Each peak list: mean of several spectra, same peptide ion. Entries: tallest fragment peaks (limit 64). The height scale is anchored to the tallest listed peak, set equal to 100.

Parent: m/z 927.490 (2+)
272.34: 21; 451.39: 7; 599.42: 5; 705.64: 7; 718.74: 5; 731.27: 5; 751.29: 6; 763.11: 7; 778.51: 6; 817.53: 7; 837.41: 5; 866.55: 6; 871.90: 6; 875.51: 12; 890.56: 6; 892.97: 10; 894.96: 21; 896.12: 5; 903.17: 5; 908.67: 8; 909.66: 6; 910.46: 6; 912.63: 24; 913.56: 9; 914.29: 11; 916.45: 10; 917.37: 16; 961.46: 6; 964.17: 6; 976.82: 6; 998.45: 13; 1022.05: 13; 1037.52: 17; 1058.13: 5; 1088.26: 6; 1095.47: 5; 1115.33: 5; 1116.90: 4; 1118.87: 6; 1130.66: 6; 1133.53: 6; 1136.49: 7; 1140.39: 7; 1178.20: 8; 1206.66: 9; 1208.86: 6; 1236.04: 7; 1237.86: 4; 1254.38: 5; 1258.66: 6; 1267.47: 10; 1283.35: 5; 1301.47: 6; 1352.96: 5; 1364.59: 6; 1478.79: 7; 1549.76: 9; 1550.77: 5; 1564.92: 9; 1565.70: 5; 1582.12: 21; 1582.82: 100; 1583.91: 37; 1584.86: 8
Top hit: (+304.21)-ANTFVAEVMSLDPR (99%)
Formula: C74[13C]7H132N21[15N]O25S
Calculated monoisotopic mass: 1852.9660 Da
Matched intensity: 39%
Cleavages seen: 8 of 13
Source protein: Malate dehydrogenase 1, peroxisomal (PMDH1, O82399)
Residues the ladder does not order: T3-V5, S10-D12, P13-R14
Peak annotations:
272.34  y2
817.53  y7
837.41  b5
890.56  b6-H2O
908.67  b6
909.66  b6 isotope
1037.52  b7
1136.49  b8
1267.47  b9
1364.59  y12
1478.79  y13
1564.92  b12-H2O
1582.82  b12
1583.91  b12 isotope

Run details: Origin (species): Arabidopsis thaliana. Which fragmentation method? CID. Fragment m/z values are accurate only to about 0.5.